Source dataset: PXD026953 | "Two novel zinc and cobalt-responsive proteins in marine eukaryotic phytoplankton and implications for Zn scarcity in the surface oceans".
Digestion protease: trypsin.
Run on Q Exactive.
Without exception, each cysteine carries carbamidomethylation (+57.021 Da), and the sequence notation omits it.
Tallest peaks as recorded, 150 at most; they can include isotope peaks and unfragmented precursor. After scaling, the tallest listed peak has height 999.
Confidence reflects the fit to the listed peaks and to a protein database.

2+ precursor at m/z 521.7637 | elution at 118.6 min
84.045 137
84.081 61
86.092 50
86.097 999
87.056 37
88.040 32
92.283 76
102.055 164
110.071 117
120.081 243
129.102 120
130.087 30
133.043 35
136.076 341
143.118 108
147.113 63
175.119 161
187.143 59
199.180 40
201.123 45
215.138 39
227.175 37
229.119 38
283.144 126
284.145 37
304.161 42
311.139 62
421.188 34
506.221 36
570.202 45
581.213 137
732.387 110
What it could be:
  YFLLSDER	probable
Modified residues: none
Monoisotopic mass: 1041.5131 Da
Explained intensity: 71%
Cleavages seen: 4 of 7
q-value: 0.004
Measured neutral mass: 1041.513 Da
Peaks accounted for: 175.119 -> y1 | 304.161 -> y2 | 506.221 -> y4 | 732.387 -> y6 | 311.139 -> b2 | 283.144 -> a2 | 199.180 -> internal LL-CO | 201.123 -> internal LS | 227.175 -> internal LL | 84.045 -> immonium E-H2O | 86.097 -> immonium L/I | 88.040 -> immonium D | 102.055 -> immonium E | 120.081 -> immonium F | 136.076 -> immonium Y | 284.145 -> a2 iso1